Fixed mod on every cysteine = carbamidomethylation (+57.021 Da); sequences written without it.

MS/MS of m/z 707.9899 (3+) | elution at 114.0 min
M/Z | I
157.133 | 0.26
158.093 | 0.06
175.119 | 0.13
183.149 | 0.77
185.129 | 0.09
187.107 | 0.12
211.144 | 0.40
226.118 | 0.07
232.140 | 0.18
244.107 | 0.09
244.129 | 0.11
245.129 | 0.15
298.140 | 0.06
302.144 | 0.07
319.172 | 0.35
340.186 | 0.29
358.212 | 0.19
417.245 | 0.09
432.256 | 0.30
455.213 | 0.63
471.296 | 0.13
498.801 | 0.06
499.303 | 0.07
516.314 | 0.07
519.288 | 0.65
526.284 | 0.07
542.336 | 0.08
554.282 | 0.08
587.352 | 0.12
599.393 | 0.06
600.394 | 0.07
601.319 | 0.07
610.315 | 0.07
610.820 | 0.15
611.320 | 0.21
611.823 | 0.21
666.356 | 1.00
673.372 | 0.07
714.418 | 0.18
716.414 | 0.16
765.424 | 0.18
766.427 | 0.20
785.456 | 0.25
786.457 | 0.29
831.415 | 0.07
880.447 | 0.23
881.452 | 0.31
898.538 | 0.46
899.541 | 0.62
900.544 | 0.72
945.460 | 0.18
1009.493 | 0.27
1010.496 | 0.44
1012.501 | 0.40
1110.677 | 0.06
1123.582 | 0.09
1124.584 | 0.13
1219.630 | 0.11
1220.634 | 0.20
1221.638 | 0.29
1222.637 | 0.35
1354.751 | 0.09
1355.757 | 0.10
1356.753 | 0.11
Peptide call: GWMCDVLDSINDEAVIER (90%)
Modifications: only the fixed ones
Molecular formula: C89H140N24O32S2
Calculated monoisotopic mass: 2120.9507 Da
Intensity explained: 6%
Bond coverage: 7 of 17
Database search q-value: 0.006
Protein: Serine hydroxymethyltransferase (glyA, Q8XA55)
Residues: 384-401
Precursor neutral mass: 2120.948 Da
Termini: one end was not made by the enzyme
Ion assignments:
175.12 → y1 +R
417.25 → y3 +IE
516.31 → y4 +V
587.35 → y5 +A
831.42 → y7 +DE
945.46 → y8 +N
244.11 → b2 +GW
158.09 → y1-17

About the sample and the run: The biological source of the sample is Escherichia coli. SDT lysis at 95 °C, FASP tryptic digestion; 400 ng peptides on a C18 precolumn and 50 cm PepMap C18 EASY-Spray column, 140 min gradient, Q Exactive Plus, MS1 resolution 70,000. Proteins were digested with trypsin. Peptides were fragmented with HCD and the spectra were recorded on Q Exactive Plus.